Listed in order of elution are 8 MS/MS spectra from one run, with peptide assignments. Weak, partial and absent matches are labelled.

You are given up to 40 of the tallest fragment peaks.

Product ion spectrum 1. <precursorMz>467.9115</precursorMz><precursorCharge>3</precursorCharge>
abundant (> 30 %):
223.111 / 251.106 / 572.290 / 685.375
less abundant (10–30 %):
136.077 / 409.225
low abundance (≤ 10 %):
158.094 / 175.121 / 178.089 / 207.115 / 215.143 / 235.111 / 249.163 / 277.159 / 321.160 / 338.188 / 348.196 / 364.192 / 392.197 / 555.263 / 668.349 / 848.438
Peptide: IEEIIEHAYER (prob. 0.60); alternatively anything else (prob. 0.40)
Interpreted peaks:
- 136.077: Imm-Y
- 158.094: y1-NH3
- 175.121: y1
- 215.143: a2

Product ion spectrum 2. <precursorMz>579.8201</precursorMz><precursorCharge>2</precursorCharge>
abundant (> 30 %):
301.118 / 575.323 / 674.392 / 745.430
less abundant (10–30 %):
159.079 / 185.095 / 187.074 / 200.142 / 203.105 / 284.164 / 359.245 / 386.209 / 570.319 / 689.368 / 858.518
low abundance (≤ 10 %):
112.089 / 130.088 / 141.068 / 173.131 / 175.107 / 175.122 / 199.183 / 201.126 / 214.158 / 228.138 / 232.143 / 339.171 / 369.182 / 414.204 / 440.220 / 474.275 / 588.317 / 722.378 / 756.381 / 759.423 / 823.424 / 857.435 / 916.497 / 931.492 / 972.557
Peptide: GENIAVTDALR (prob. 0.99)
Interpreted peaks:
- 112.089: Imm-R-NH3
- 159.079: a2
- 173.131: int(VT-CO)
- 175.122: y1
- 187.074: b2
- 200.142: int(NI-CO)
- 201.126: int(VT)
- 228.138: int(NI)
- 301.118: b3
- 359.245: y3
- 386.209: a4
- 414.204: b4
- 474.275: y4
- 575.323: y5
- 674.392: y6
- 745.430: y7
- 858.518: y8
- 972.557: y9

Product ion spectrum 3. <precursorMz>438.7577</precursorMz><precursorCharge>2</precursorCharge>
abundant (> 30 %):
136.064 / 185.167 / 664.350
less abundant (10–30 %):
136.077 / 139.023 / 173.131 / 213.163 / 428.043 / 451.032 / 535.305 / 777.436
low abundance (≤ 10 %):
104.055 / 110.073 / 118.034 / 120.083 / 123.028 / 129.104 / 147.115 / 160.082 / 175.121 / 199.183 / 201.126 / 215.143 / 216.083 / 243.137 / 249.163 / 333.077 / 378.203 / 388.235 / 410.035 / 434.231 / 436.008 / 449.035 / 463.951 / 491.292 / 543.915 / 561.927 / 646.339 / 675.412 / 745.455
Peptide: VIEFNVR (prob. 0.99)
Interpreted peaks:
- 120.083: Imm-F
- 175.121: y1
- 185.167: a2
- 213.163: b2
- 215.143: int(IE-CO)
- 243.137: int(IE)
- 388.235: y3
- 535.305: y4
- 646.339: y5-H2O
- 664.350: y5
- 777.436: y6

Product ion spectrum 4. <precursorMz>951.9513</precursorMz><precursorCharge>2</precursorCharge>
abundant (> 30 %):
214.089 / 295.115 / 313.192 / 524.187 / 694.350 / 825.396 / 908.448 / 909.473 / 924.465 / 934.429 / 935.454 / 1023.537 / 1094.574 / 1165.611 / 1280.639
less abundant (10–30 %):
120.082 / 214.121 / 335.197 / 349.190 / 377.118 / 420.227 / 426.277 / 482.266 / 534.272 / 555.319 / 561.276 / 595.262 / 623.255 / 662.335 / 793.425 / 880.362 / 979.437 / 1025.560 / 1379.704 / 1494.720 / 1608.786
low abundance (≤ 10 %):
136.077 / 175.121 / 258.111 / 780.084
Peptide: FM(+15.99)NDVDAAVVYQNASSR (prob. 0.99)
Interpreted peaks:
- 120.082: Imm-F
- 136.077: Imm-Y
- 175.121: y1
- 258.111: int(DAA)
- 295.115: b2
- 349.190: y3
- 377.118: int(M(+15.99)ND)
- 420.227: y4
- 524.187: b4
- 534.272: y5
- 595.262: a5
- 623.255: b5
- 662.335: y6
- 825.396: y7
- 880.362: b8
- 924.465: y8
- 979.437: b9
- 1023.537: y9
- 1094.574: y10
- 1165.611: y11
- 1280.639: y12
- 1379.704: y13
- 1608.786: y15

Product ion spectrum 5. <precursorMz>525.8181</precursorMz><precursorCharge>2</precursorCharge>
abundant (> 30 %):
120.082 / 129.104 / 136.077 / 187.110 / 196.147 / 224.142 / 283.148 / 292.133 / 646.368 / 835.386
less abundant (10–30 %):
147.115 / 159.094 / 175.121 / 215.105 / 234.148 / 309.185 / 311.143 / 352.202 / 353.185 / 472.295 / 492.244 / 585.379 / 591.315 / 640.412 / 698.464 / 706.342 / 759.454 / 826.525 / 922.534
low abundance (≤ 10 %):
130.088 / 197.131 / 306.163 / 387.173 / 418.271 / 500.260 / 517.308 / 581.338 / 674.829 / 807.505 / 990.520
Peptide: KDLLAYLSK (prob. 0.99)
Interpreted peaks:
- 129.104: y1-H2O
- 130.088: y1-NH3
- 136.077: Imm-Y
- 147.115: y1
- 234.148: y2
- 517.308: precursor-NH3 2+
- 581.338: y5
- 807.505: y7
- 922.534: y8
Likely interfering peptide: DVEDVWMR, charge 2, m/z 525.25; its peaks: y1 175.121, b2 215.105, y2 306.163, y3 492.244, y4 591.315, y5 706.342, y6 835.386

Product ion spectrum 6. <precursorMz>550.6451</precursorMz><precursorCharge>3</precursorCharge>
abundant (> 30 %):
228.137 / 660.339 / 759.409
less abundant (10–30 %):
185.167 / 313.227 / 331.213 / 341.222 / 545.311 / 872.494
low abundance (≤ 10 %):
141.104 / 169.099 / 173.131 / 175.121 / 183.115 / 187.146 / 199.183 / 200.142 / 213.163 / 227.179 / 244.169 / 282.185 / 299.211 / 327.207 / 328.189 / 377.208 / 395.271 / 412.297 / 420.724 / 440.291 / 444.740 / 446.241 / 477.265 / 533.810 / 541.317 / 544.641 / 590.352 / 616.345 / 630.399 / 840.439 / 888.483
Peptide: QQDVLLLSHDGVGLR (prob. 0.90)
Interpreted peaks:
- 175.121: y1
- 377.208: y7 2+
- 420.724: y8 2+
- 477.265: y9 2+
- 533.810: y10 2+
- 544.641: precursor-H2O 3+
- 590.352: y11 2+
- 616.345: y6
- 840.439: y8

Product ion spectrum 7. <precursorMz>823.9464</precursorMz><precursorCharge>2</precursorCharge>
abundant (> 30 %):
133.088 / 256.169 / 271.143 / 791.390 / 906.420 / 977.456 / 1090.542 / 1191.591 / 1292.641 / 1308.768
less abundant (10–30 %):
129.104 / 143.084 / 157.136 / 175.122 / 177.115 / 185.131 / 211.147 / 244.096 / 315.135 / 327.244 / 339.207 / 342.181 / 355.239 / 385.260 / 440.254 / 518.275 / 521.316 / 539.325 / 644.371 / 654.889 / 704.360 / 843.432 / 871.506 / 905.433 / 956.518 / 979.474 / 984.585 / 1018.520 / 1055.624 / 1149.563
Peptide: AALVTTIADSWTQNR (prob. 0.90)
Interpreted peaks:
- 143.084: b2
- 157.136: int(AL-CO)
- 175.122: y1
- 185.131: int(AL)
- 256.169: b3
- 327.244: a4
- 355.239: b4
- 518.275: y4
- 539.325: b6-H2O
- 704.360: y5
- 791.390: y6
- 906.420: y7
- 977.456: y8
- 1090.542: y9
- 1191.591: y10
- 1292.641: y11

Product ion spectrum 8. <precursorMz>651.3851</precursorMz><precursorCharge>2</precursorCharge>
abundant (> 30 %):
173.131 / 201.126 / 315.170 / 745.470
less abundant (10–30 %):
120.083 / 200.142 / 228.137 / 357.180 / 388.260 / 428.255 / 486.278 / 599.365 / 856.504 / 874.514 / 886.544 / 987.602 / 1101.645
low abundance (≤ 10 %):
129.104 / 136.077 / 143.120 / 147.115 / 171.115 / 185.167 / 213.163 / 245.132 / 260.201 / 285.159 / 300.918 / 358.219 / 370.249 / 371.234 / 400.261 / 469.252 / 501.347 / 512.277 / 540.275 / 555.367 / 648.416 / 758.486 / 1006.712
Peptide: SLNLEPFIQLK (prob. 0.99)
Interpreted peaks:
- 120.083: Imm-F
- 129.104: y1-H2O
- 147.115: y1
- 173.131: a2
- 200.142: int(LN-CO)
- 201.126: b2
- 228.137: int(LN)
- 245.132: int(PF)
- 260.201: y2
- 315.170: b3
- 357.180: int(NLE)
- 358.219: int(PFI)
- 370.249: y3-H2O
- 371.234: y3-NH3
- 388.260: y3
- 400.261: a4
- 428.255: b4
- 486.278: int(PFIQ)
- 501.347: y4
- 540.275: b5-NH3
- 599.365: int(PFIQL)
- 648.416: y5
- 745.470: y6
- 856.504: y7-H2O
- 874.514: y7
- 987.602: y8
- 1101.645: y9

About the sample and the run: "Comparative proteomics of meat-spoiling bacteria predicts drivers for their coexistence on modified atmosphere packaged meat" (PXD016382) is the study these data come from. Sample details: material: bacterial cells; medium: meat simulation medium; time: exponential growth phase. Cleaved with trypsin. Instrument: Q Exactive HF-X, HCD.